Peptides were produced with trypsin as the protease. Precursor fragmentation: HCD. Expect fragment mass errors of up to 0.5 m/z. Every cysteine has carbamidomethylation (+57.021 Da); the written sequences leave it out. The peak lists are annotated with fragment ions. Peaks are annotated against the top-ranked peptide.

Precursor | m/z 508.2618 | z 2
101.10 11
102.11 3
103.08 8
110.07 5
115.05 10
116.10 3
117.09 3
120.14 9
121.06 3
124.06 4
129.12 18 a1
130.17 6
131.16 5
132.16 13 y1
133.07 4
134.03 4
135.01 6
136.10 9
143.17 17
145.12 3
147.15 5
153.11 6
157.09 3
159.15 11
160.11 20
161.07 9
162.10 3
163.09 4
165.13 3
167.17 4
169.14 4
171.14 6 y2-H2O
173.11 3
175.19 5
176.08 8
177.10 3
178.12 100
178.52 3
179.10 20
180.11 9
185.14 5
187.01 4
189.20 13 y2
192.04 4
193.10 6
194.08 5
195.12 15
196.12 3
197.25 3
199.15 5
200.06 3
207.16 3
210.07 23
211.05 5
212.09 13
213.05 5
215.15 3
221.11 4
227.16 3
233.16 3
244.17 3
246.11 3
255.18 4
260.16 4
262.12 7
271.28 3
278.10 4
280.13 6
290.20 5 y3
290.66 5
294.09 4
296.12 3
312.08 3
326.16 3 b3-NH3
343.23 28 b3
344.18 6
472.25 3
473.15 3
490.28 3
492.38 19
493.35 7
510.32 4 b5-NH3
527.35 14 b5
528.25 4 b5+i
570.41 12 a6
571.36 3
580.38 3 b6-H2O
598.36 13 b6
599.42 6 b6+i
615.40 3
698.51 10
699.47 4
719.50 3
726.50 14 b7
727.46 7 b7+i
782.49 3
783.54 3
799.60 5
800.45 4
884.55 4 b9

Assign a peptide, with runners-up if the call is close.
{"RADPSAQTGI": "99%"}

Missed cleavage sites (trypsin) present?
1 left uncut: after R1.

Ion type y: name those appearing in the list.
y1, y2 and y3.

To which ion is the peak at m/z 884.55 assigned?
m/z 884.55 is due to b9, that is, the first 9 residues (RADPSAQTG), charge 1+.